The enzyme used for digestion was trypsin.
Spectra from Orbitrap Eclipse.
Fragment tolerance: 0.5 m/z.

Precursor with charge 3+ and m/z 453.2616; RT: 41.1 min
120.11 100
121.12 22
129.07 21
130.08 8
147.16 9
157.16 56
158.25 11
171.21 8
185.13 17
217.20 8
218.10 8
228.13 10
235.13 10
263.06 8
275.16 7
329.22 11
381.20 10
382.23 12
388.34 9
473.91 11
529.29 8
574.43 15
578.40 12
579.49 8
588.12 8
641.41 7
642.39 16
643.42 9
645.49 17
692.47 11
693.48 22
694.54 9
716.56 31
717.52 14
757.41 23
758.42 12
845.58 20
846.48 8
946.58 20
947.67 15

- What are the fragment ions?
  {"147.16": "y1", "275.16": "y2", "388.34": "y3", "574.43": "y5", "645.49": "y6", "716.56": "y7", "845.58": "y8", "946.58": "y9", "473.91": "y9^2", "185.13": "b2", "642.39": "b7", "578.40": "y12-18^2", "157.16": "a2", "717.52": "y7+i", "846.48": "y8+i", "947.67": "y9+i"}

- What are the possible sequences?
  * ALGGITEAAADIKK (99%)

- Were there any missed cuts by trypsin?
  Yes, 1; the enzyme did not cut after K13.

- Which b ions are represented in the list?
  b2 and b7.

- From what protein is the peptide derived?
  Uncharacterized protein (TGME49_291650, S8G8L9), residues 295 to 308.

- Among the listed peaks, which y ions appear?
  y1, y2, y3, y5, y6, y7, y8 and y9.